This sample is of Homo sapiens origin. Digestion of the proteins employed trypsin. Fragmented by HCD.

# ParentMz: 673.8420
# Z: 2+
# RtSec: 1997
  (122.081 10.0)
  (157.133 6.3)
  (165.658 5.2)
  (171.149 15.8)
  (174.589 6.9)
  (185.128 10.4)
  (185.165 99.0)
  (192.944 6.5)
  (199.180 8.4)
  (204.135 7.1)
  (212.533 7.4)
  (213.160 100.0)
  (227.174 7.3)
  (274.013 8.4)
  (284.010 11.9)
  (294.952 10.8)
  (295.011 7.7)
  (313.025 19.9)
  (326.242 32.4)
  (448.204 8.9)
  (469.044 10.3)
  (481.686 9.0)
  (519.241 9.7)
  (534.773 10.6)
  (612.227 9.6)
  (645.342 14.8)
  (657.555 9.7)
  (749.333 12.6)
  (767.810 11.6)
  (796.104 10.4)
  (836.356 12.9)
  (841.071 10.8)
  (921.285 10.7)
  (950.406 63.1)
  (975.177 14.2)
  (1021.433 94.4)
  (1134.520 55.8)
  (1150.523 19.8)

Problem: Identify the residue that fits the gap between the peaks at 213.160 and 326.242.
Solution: Gap 113.082: leucine or isoleucine (L/I), residue mass 113.084.

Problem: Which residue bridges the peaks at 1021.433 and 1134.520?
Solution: Subtraction gives 113.087, which matches the residue mass of leucine or isoleucine (L/I) (113.084).

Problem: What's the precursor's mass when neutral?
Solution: Subtract 1.00728 from the m/z and multiply the result by 2: 1345.669 Da.

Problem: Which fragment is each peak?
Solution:
  157.133 internal LA-CO
  185.128 internal LA
  185.165 a2
  199.180 internal LL-CO
  204.135 y2
  213.160 b2
  227.174 internal LL
  326.242 b3
  448.204 y4
  519.241 y5
  749.333 y7
  836.356 y8
  950.406 y9
  1021.433 y10
  1134.520 y11

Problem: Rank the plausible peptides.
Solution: VLLANSTQ[Deamidated]ADEGK (prob. 99%)

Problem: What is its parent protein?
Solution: F-box only protein 34 (FBXO34, Q9NWN3), residues 315 to 327.

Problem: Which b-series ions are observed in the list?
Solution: b2 and b3.

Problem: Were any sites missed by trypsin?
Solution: No missed cleavages.